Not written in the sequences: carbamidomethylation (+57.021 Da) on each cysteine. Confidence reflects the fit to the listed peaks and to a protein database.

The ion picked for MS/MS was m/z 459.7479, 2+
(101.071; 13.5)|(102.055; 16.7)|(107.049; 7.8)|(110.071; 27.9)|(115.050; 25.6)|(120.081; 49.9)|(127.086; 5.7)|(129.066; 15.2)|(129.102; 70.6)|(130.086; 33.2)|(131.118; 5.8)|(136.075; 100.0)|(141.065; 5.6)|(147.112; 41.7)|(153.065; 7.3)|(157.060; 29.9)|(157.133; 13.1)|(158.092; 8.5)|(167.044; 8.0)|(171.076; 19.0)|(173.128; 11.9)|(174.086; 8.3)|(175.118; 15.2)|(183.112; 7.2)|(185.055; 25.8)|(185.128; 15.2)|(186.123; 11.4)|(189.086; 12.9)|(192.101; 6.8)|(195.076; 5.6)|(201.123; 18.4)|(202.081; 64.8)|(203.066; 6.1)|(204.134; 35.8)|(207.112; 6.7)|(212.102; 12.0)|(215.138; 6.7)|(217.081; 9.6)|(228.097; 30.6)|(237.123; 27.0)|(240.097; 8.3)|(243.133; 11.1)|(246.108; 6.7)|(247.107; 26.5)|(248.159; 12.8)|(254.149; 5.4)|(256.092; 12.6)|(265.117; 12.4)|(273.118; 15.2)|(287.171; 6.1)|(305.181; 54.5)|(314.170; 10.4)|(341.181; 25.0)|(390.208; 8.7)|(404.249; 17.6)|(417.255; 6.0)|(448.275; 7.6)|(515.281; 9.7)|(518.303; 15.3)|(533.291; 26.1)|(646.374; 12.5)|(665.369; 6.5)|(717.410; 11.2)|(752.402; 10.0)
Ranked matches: {"SNALEVTGK": "high"}
Chemical formula: C38H67N11O15
Calculated mass: 917.4818 Da
Bond coverage: 7 of 8
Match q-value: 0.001
Protein match: Alpha-1B-glycoprotein (A1bg, Q9EPH1)
Position in protein: 118-126
Specificity: one end was not made by the enzyme
Residues whose order the peaks leave open: S1-N2
Ions assigned:
(101.071; 13.5) none|(102.055; 16.7) immonium E|(107.049; 7.8) none|(110.071; 27.9) none|(115.050; 25.6) none|(120.081; 49.9) none|(127.086; 5.7) none|(129.066; 15.2) none|(129.102; 70.6) y1-H2O|(130.086; 33.2) y1-NH3|(131.118; 5.8) none|(136.075; 100.0) none|(141.065; 5.6) none|(147.112; 41.7) y1|(153.065; 7.3) none|(157.060; 29.9) none|(157.133; 13.1) none|(158.092; 8.5) none|(167.044; 8.0) none|(171.076; 19.0) none|(173.128; 11.9) none|(174.086; 8.3) a2|(175.118; 15.2) none|(183.112; 7.2) none|(185.055; 25.8) b2-NH3|(185.128; 15.2) none|(186.123; 11.4) y2-H2O|(189.086; 12.9) none|(192.101; 6.8) none|(195.076; 5.6) none|(201.123; 18.4) none|(202.081; 64.8) b2|(203.066; 6.1) none|(204.134; 35.8) y2|(207.112; 6.7) none|(212.102; 12.0) none|(215.138; 6.7) none|(217.081; 9.6) none|(228.097; 30.6) none|(237.123; 27.0) none|(240.097; 8.3) none|(243.133; 11.1) none|(246.108; 6.7) none|(247.107; 26.5) none|(248.159; 12.8) none|(254.149; 5.4) none|(256.092; 12.6) b3-NH3|(265.117; 12.4) none|(273.118; 15.2) b3|(287.171; 6.1) y3-H2O|(305.181; 54.5) y3|(314.170; 10.4) int(ALE)|(341.181; 25.0) none|(390.208; 8.7) none|(404.249; 17.6) y4|(417.255; 6.0) none|(448.275; 7.6) none|(515.281; 9.7) y5-H2O|(518.303; 15.3) none|(533.291; 26.1) y5|(646.374; 12.5) y6|(665.369; 6.5) none|(717.410; 11.2) y7|(752.402; 10.0) none

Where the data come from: In terms of species, the sample is from Rattus norvegicus. The sample: method: nanoLC-MS/MS, data-dependent acquisition, label-free. The digesting enzyme was trypsin.